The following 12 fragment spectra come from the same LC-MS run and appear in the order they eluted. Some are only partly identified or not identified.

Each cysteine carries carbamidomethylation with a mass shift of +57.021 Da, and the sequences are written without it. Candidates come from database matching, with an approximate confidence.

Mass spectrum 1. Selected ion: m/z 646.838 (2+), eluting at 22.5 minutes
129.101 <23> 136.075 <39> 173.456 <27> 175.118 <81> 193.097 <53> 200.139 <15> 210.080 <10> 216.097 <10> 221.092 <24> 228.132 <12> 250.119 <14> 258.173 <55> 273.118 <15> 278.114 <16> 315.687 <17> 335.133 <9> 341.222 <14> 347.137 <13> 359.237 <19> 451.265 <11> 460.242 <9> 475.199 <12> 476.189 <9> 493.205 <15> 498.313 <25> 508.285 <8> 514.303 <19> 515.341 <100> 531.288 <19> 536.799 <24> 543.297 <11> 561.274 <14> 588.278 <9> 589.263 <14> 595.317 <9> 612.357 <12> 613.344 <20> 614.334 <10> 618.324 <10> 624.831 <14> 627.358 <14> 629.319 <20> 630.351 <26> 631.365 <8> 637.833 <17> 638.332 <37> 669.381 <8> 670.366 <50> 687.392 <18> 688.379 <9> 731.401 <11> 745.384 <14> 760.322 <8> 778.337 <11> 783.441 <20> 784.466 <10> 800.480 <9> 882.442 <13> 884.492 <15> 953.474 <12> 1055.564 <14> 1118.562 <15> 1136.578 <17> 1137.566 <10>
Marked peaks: 175.12 is y_1 | 515.34 is y_4 | 687.39 is y_6 | 800.48 is y_7 | 451.27 is y_8^2 | 508.29 is y_9^2 | 536.80 is y_10^2 | 618.32 is y_11^2 | 221.09 is b_2 | 278.11 is b_3 | 493.21 is b_5 | 778.34 is b_8 | 1118.56 is b_11 | 498.31 is y_4-NH3 | 613.34 is y_5-NH3 | 670.37 is y_6-NH3 | 783.44 is y_7-NH3 | 884.49 is y_8-NH3 | 1055.56 is y_10-NH3 | 475.20 is b_5-H2O | 588.28 is b_6-H2O | 589.26 is b_6-NH3 | 760.32 is b_8-H2O | 193.10 is a_2 | 250.12 is a_3 | 637.83 is precursor-H2O^2 | 638.33 is precursor-NH3^2 | 216.10 is internal NT | 273.12 is internal GNT | 335.13 is internal YGN | 136.08 is Imm-Y
Potential peptides:
- GYGNTLGN[+0.9840]ALRR [99%]
Modifications: deamidation on N8
Intensity explained: 59%
Taxon: Fusobacterium nucleatum

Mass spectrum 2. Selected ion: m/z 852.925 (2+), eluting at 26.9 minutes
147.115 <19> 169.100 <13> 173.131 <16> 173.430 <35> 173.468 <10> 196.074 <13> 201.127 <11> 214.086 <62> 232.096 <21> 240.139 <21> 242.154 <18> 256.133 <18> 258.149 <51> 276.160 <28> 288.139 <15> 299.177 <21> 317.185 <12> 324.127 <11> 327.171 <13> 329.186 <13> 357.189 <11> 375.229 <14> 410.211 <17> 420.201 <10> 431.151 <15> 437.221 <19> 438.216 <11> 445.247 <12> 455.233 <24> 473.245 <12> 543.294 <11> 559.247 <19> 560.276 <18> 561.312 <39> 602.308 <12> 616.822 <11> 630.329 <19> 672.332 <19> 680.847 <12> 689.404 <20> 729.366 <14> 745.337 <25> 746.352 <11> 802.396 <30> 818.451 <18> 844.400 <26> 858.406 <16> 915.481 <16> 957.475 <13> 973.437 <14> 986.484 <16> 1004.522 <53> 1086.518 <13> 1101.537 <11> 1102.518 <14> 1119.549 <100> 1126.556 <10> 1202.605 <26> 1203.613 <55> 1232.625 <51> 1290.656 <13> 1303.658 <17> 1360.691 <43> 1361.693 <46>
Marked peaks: 147.12 is y_1 | 276.16 is y_2 | 375.23 is y_3 | 561.31 is y_4 | 689.40 is y_5 | 818.45 is y_6 | 1004.52 is y_8 | 1119.55 is y_9 | 560.28 is y_9^2 | 1232.63 is y_10 | 616.82 is y_10^2 | 1303.66 is y_11 | 1360.69 is y_12 | 680.85 is y_12^2 | 232.10 is b_3 | 473.25 is b_6 | 258.15 is y_2-H2O | 543.29 is y_4-H2O | 1101.54 is y_9-H2O | 1102.52 is y_9-NH3 | 672.33 is y_12-NH3^2 | 214.09 is b_3-H2O | 327.17 is b_4-H2O | 455.23 is b_6-H2O | 1126.56 is b_12-H2O | 445.25 is a_6 | 173.13 is internal SL-CO | 201.13 is internal SL | 242.15 is internal LGA | 329.19 is internal SLGA | 1361.69 is y_12+i
Potential peptides:
- GSSLGALN[+0.9840]GEEKWVEK [99%]
Modifications: deamidation on N8
Intensity explained: 58%
Taxon: Fusobacterium nucleatum

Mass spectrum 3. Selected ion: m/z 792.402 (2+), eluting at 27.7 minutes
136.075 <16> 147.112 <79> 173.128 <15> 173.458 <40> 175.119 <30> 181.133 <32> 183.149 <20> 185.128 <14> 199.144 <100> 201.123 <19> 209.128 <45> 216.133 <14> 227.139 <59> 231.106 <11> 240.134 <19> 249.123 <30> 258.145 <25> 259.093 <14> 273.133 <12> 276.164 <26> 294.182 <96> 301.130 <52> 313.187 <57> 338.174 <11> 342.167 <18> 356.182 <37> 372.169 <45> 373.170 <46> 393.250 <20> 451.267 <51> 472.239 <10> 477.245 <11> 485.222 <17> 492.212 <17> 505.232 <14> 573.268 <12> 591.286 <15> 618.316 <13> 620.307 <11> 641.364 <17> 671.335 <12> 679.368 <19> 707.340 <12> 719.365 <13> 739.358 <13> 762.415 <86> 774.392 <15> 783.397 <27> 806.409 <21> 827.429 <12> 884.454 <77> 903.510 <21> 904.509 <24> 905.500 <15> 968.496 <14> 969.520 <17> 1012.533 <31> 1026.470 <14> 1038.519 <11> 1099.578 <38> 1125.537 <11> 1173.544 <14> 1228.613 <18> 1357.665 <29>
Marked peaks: 147.11 is y_1 | 294.18 is y_2 | 393.25 is y_3 | 641.36 is y_5 | 827.43 is y_7 | 884.45 is y_8 | 1012.53 is y_9 | 1099.58 is y_10 | 1228.61 is y_11 | 1357.67 is y_12 | 227.14 is b_2 | 356.18 is b_3 | 485.22 is b_4 | 209.13 is b_2-H2O | 338.17 is b_3-H2O | 739.36 is b_7-H2O | 1026.47 is b_10-H2O | 1173.54 is b_11-H2O | 199.14 is a_2 | 783.40 is precursor-H2O^2 | 216.13 is internal SK | 249.12 is internal TF | 259.09 is internal EE
Potential peptides:
- [+42.0106]-ALEESKGGETFVFK [85%]
Modifications: acetylation on the N-terminus
Intensity explained: 46%
Taxon: Fusobacterium nucleatum

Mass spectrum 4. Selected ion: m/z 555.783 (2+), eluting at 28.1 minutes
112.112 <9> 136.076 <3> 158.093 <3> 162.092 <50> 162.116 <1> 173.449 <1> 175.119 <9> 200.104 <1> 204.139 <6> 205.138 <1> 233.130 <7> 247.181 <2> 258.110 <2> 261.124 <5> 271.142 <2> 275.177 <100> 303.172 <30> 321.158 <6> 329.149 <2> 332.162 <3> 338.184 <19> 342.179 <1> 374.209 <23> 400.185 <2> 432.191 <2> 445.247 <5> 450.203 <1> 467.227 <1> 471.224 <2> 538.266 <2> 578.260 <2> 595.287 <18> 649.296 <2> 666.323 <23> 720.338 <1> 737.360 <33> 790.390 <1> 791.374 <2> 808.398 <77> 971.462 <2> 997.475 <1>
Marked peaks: 175.12 is y_1 | 338.18 is y_2 | 467.23 is y_3 | 538.27 is y_4 | 595.29 is y_5 | 666.32 is y_6 | 737.36 is y_7 | 808.40 is y_8 | 971.46 is y_9 | 303.17 is b_2 | 374.21 is b_3 | 445.25 is b_4 | 158.09 is y_1-NH3 | 321.16 is y_2-NH3 | 450.20 is y_3-NH3 | 578.26 is y_5-NH3 | 649.30 is y_6-NH3 | 720.34 is y_7-NH3 | 790.39 is y_8-H2O | 791.37 is y_8-NH3 | 112.11 is a_1 | 275.18 is a_2 | 200.10 is internal AAG | 258.11 is internal GAE | 271.14 is internal AAAG | 329.15 is internal AGAE | 136.08 is Imm-Y
Potential peptides:
- [+26.0157]-LYAAAGAEYR [85%]
Modifications: an acetaldehyde adduct on the N-terminus
Intensity explained: 82%
Taxon: Fusobacterium nucleatum

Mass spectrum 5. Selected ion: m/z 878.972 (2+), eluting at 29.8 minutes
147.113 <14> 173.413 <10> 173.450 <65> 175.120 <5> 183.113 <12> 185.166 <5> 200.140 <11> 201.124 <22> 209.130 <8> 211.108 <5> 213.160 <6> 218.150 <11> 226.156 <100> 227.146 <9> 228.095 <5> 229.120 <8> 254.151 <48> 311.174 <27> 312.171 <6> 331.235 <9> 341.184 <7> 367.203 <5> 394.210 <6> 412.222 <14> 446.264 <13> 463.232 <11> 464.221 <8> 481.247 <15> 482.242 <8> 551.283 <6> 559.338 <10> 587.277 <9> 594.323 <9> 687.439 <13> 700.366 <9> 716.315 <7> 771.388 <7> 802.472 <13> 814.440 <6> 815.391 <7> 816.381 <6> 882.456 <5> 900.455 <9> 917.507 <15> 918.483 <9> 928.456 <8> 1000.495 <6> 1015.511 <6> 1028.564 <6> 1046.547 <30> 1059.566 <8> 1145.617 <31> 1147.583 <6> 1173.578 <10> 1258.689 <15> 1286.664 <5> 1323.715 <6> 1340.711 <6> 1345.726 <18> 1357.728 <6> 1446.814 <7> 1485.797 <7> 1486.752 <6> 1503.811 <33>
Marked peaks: 147.11 is y_1 | 218.15 is y_2 | 331.24 is y_3 | 446.26 is y_4 | 559.34 is y_5 | 687.44 is y_6 | 802.47 is y_7 | 917.51 is y_8 | 1046.55 is y_9 | 1145.62 is y_10 | 1258.69 is y_11 | 1345.73 is y_12 | 1503.81 is y_14 | 254.15 is b_2 | 311.17 is b_3 | 412.22 is b_4 | 200.14 is y_2-H2O | 201.12 is y_2-NH3 | 900.46 is y_8-NH3 | 1485.80 is y_14-H2O | 1486.75 is y_14-NH3 | 394.21 is b_4-H2O | 481.25 is b_5-H2O | 594.32 is b_6-H2O | 226.16 is a_2 | 185.17 is internal LV-CO | 211.11 is internal VE-H2O | 213.16 is internal LV | 229.12 is internal VE
Potential peptides:
- [+26.0157]-NIGTSLVEDDKLDLAK [85%]
Modifications: an acetaldehyde adduct on the N-terminus
Intensity explained: 63%
Taxon: Fusobacterium nucleatum

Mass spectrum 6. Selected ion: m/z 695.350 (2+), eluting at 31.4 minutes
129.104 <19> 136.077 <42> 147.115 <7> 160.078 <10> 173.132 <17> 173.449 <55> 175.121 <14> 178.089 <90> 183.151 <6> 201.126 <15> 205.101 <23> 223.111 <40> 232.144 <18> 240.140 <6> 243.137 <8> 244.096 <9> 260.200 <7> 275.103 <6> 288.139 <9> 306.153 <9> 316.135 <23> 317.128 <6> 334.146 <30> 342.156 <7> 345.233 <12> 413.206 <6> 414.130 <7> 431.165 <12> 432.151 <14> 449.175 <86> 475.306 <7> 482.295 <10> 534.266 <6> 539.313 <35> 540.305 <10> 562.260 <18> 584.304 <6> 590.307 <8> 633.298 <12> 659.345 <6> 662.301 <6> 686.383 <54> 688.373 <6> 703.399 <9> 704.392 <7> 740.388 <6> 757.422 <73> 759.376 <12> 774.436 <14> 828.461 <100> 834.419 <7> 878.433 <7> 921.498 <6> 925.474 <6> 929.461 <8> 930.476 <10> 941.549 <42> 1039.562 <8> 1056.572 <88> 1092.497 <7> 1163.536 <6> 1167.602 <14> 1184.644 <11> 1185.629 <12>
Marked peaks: 175.12 is y_1 | 232.14 is y_2 | 345.23 is y_3 | 482.30 is y_4 | 539.31 is y_5 | 686.38 is y_6 | 757.42 is y_7 | 828.46 is y_8 | 941.55 is y_9 | 1056.57 is y_10 | 1184.64 is y_11 | 334.15 is b_2 | 449.18 is b_3 | 562.26 is b_4 | 633.30 is b_5 | 740.39 is y_7-NH3 | 1167.60 is y_11-NH3 | 584.30 is y_11-NH3^2 | 316.14 is b_2-H2O | 431.17 is b_3-H2O | 432.15 is b_3-NH3 | 178.09 is a_1 | 306.15 is a_2 | 534.27 is a_4 | 205.10 is internal FG | 244.10 is internal QD | 136.08 is Imm-Y
Potential peptides:
- [+42.0106]-YQDLAAFGHIGR [85%]
Modifications: acetylation on the N-terminus
Intensity explained: 69%
Taxon: Fusobacterium nucleatum

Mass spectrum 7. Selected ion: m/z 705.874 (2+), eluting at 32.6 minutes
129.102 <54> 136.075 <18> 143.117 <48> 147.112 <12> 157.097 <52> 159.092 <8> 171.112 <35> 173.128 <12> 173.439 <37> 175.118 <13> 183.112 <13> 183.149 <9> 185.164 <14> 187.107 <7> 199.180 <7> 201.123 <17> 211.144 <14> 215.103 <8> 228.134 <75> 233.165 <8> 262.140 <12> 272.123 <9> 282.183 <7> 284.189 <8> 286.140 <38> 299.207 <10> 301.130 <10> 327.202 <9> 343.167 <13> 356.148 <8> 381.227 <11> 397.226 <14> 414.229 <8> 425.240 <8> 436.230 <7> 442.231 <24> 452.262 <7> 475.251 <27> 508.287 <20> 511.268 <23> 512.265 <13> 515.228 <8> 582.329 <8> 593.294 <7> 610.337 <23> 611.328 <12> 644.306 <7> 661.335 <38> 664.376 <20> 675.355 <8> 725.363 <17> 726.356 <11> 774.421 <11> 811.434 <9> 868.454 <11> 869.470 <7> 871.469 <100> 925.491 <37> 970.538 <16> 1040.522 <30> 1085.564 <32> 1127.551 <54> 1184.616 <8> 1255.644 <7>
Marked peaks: 175.12 is y_1 | 508.29 is y_4 | 664.38 is y_6 | 811.43 is y_7 | 868.45 is y_8 | 925.49 is y_9 | 1040.52 is y_10 | 1127.55 is y_11 | 171.11 is b_2 | 143.12 is a_2 | 327.20 is internal GVGL | 136.08 is Imm-Y
Potential peptides:
- GIISN[+0.9840]GGFGVGLYR [99%]
Modifications: deamidation on N5
Intensity explained: 25%
Taxon: Fusobacterium nucleatum

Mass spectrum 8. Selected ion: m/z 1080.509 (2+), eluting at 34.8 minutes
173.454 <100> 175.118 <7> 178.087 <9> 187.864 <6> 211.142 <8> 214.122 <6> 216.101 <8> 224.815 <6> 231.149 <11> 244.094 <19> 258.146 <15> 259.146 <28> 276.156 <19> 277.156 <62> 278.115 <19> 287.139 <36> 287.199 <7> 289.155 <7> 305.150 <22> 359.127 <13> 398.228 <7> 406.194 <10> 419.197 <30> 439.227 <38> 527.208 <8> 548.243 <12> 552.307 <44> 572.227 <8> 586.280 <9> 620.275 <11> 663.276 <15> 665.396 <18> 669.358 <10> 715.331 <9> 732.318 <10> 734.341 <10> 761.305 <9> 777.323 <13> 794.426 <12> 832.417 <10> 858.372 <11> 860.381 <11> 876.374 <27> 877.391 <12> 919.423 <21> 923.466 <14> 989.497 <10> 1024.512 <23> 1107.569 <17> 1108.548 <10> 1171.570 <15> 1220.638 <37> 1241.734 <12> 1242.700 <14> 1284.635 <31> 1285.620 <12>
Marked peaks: 276.16 is y_2 | 439.23 is y_3 | 552.31 is y_4 | 665.40 is y_5 | 794.43 is y_6 | 923.47 is y_7 | 1024.51 is y_8 | 1171.57 is y_9 | 586.28 is y_9^2 | 1284.64 is y_10 | 305.15 is b_2 | 419.20 is b_3 | 548.24 is b_4 | 876.37 is b_7 | 258.15 is y_2-H2O | 1220.64 is y_10-CH4SO | 919.42 is y_15-H2O^2 | 287.14 is b_2-H2O | 858.37 is b_7-H2O | 277.16 is a_2 | 244.09 is internal NE | 278.12 is internal YN | 406.19 is internal LYE
Potential peptides:
- [+42.0106]-VYNEDNVLM[+15.9949]TEEILYEK [85%]
Modifications: acetylation on the N-terminus and oxidation on M9
Intensity explained: 56%
Taxon: Fusobacterium nucleatum

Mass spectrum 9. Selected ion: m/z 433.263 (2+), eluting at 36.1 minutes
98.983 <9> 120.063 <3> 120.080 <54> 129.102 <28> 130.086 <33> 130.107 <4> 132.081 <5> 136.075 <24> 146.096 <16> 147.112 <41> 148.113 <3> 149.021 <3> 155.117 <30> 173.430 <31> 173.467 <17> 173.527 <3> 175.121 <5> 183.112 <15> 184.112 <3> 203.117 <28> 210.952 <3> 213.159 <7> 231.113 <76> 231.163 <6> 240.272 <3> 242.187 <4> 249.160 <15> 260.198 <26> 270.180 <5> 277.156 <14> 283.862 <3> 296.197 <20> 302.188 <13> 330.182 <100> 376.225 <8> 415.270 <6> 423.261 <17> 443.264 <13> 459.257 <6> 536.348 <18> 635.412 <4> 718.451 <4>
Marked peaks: 147.11 is y_1 | 260.20 is y_2 | 423.26 is y_3 | 536.35 is y_4 | 635.41 is y_5 | 231.11 is b_2 | 330.18 is b_3 | 443.26 is b_4 | 129.10 is y_1-H2O | 130.09 is y_1-NH3 | 242.19 is y_2-H2O | 146.10 is a_1 | 203.12 is a_2 | 302.19 is a_3 | 415.27 is a_4 | 213.16 is internal VI | 249.16 is internal IY-CO | 270.18 is internal GVI | 277.16 is internal IY | 376.23 is internal VIY | 120.08 is Imm-F | 136.08 is Imm-Y
Potential peptides:
- [+26.0157]-FGVIYLK [80%]

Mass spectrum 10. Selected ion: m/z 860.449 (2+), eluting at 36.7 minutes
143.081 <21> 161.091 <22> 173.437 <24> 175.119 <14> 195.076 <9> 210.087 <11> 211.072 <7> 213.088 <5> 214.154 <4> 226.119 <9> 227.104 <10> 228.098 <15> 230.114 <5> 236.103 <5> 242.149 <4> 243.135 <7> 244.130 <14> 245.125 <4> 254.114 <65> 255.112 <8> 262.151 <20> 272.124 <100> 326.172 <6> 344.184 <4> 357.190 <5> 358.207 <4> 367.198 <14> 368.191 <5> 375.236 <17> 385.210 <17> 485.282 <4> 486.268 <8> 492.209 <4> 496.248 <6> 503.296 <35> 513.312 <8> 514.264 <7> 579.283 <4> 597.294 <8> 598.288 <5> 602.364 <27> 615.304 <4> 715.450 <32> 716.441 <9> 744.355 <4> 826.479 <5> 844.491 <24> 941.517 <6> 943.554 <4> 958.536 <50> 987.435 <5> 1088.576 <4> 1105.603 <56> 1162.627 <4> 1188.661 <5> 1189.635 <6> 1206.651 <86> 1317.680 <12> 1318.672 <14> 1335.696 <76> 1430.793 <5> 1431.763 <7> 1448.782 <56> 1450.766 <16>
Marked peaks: 175.12 is y_1 | 262.15 is y_2 | 375.24 is y_3 | 503.30 is y_4 | 602.36 is y_5 | 715.45 is y_6 | 844.49 is y_7 | 958.54 is y_8 | 1105.60 is y_9 | 1206.65 is y_10 | 1335.70 is y_11 | 1448.78 is y_12 | 272.12 is b_2 | 385.21 is b_3 | 615.30 is b_5 | 245.13 is y_2-NH3 | 358.21 is y_3-NH3 | 485.28 is y_4-H2O | 486.27 is y_4-NH3 | 826.48 is y_7-H2O | 941.52 is y_8-NH3 | 1088.58 is y_9-NH3 | 1189.64 is y_10-NH3 | 1317.68 is y_11-H2O | 1318.67 is y_11-NH3 | 1431.76 is y_12-NH3 | 254.11 is b_2-H2O | 367.20 is b_3-H2O | 597.29 is b_5-H2O | 744.36 is b_6-H2O | 244.13 is a_2 | 214.15 is internal QL-CO | 242.15 is internal QL | 243.14 is internal LE | 326.17 is internal LET-H2O | 344.18 is internal LET | 492.21 is internal ETFN
Potential peptides:
- [+42.0106]-TQLETFNELVQLSR [80%]

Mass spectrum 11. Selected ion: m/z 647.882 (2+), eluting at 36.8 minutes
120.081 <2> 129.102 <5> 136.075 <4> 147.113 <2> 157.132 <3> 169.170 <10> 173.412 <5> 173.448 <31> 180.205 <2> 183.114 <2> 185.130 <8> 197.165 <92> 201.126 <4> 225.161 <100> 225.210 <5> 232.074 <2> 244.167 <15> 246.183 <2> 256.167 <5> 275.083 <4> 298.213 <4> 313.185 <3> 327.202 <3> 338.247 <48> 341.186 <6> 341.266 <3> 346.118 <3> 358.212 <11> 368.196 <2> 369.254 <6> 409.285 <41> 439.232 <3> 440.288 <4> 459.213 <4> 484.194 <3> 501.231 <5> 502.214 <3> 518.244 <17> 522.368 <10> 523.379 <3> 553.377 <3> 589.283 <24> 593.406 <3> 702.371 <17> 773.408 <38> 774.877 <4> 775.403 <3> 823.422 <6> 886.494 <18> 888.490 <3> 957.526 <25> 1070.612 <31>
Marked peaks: 147.11 is y_1 | 244.17 is y_2 | 358.21 is y_3 | 518.24 is y_4 | 589.28 is y_5 | 702.37 is y_6 | 773.41 is y_7 | 886.49 is y_8 | 957.53 is y_9 | 1070.61 is y_10 | 225.16 is b_2 | 338.25 is b_3 | 409.29 is b_4 | 522.37 is b_5 | 593.41 is b_6 | 129.10 is y_1-H2O | 341.19 is y_3-NH3 | 197.17 is a_2 | 185.13 is internal IA | 256.17 is internal AIA | 275.08 is internal CN | 298.21 is internal IAI | 369.25 is internal IAIA
Potential peptides:
- [+26.0157]-VVIAIALACNPK [90%]
Modifications: an acetaldehyde adduct on the N-terminus
Intensity explained: 80%
Taxon: Fusobacterium nucleatum

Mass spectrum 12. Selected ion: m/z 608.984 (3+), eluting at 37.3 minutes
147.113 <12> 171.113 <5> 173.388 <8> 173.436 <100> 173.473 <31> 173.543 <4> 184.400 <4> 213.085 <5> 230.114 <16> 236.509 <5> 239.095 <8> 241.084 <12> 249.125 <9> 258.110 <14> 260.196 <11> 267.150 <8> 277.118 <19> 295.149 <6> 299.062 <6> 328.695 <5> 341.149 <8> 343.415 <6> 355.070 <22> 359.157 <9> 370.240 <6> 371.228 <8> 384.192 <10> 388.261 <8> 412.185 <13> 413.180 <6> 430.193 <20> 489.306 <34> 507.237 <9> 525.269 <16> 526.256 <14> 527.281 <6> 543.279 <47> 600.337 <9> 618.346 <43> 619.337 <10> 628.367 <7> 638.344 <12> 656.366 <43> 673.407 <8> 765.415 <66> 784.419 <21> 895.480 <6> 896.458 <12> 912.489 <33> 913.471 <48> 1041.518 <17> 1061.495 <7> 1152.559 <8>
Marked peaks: 147.11 is y_1 | 260.20 is y_2 | 388.26 is y_3 | 489.31 is y_4 | 618.35 is y_5 | 765.42 is y_6 | 912.49 is y_7 | 1041.52 is y_8 | 171.11 is b_1 | 430.19 is b_4 | 543.28 is b_5 | 656.37 is b_6 | 784.42 is b_7 | 913.47 is b_8 | 371.23 is y_3-NH3 | 600.34 is y_5-H2O | 1152.56 is y_9-NH3 | 412.19 is b_4-H2O | 525.27 is b_5-H2O | 526.26 is b_5-NH3 | 638.34 is b_6-H2O | 628.37 is a_6 | 230.11 is internal TQ | 249.13 is internal EF-CO | 258.11 is internal QE | 277.12 is internal EF | 341.15 is internal ETQ-H2O | 359.16 is internal ETQ
Potential peptides:
- [+42.0106]-KSGDLLQEFFETQIK [90%]
Modifications: acetylation on the N-terminus
Intensity explained: 65%
Taxon: Fusobacterium nucleatum

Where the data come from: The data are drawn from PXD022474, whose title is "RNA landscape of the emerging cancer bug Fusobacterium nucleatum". The sample was prepared from Fusobacterium nucleatum subsp. nucleatum ATCC 23726. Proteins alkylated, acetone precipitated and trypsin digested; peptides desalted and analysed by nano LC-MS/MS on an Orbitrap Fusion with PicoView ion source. Recorded for this sample: strain: ATCC 23726. enzyme=trypsin. Instrument and fragmentation method: Orbitrap Fusion, HCD.